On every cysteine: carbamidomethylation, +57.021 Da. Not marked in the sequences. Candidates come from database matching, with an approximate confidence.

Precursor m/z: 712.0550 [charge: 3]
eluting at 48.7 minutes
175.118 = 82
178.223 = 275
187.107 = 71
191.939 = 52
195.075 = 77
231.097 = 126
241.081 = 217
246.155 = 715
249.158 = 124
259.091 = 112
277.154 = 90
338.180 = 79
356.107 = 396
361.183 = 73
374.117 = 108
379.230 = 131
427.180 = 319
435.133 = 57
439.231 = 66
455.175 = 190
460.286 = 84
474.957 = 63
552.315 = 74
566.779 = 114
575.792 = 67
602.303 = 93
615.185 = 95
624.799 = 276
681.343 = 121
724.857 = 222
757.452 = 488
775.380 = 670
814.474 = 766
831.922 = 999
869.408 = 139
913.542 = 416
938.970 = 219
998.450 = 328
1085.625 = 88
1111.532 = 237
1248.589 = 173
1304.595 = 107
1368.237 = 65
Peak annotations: 175.118 y1 +R, 460.286 y4 +ATL, 757.452 y7 +PSI, 379.230 y7++, 814.474 y8 +G, 913.542 y9 +V, 1085.625 y11 +TA, 277.154 b2 +YL, 249.158 a2
Best hit: YLGGSAATTVGATAVGPSIATLR
Confidence in the match: probable, 90%
PTMs: none; Elemental formula: C93H156N26O31; Share of listed intensity explained: 24%; Cleavages seen: 7 of 22; Protein: Glycerophosphoryl diester phosphodiesterase (glpQ1, I7GFR9); Organism: Mycolicibacterium smegmatis; Order not shown by the fragments: Y1-L2, G3-A12, T13-A14, P17-I19, A20-L22

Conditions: The sample was taken from Mycolicibacterium smegmatis. Sample details: material: cells; genotype: CarD-FLAG; treatment: anhydrotetracycline induction; dose: 1 ng/mL anhydrotetracycline; time: stationary phase (24 h); medium: Middlebrook 7H9 with 0.2% glycerol and 0.05% Tween 80; extract: anti-FLAG immunoprecipitation eluate. The sample was digested using trypsin. Run on Orbitrap Fusion Lumos, fragmented with HCD.